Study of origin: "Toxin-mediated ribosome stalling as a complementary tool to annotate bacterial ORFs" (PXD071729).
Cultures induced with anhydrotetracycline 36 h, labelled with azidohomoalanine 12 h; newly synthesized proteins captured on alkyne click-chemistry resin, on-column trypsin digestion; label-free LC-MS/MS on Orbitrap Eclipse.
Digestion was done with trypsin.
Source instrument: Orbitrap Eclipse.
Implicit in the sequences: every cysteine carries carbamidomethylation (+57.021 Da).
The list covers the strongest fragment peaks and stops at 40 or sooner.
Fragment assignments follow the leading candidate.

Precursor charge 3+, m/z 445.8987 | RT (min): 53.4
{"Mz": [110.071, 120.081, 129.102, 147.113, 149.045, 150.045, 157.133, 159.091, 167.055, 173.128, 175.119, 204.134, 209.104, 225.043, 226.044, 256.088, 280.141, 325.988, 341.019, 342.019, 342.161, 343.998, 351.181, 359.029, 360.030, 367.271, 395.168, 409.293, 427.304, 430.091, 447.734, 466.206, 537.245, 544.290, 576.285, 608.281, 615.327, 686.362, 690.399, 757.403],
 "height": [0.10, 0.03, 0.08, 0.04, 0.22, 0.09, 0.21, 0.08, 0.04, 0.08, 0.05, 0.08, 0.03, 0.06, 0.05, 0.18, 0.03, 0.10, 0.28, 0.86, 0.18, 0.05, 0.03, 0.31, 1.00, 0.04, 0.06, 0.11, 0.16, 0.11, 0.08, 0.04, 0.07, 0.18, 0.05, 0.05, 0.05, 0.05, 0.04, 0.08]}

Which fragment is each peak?
  147.113 y1
  204.134 y2
  544.290 y5
  615.327 y6
  686.362 y7
  757.403 y8
  447.734 y9++
  576.285 y12++
  129.102 y1-H2O
  157.133 a2
  110.071 H immonium
  159.091 W immonium

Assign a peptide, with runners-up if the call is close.
ALDAAHAAAPGWGK, probability 0.99